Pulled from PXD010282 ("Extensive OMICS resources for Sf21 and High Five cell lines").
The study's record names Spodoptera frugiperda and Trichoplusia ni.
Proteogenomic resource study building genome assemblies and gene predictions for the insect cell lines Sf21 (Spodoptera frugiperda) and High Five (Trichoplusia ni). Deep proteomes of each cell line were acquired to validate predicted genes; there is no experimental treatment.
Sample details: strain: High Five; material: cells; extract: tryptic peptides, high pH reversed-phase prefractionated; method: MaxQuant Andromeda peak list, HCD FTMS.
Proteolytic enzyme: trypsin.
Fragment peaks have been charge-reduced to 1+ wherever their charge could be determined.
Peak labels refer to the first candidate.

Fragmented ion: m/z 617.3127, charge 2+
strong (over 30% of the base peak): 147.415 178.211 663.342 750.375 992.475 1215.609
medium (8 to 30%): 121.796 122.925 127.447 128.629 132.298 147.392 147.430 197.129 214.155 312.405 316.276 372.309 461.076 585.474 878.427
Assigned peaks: 992.475: y10+ | 750.375: y8+ | 663.342: y7+ | 214.155: a2+ | 878.427: y9+
Top hit: QLNQSSSGGLSR (confidence 0.90)
Modifications: none
Formula: C48H84N18O20
Calculated monoisotopic mass: 1232.6109 Da
Precursor error: -0.1 ppm
Explained intensity: 39%
Bond coverage: 4 of 11
Precursor neutral mass: 1232.611 Da
Residues the ladder does not order: Q1-L2, S6-R12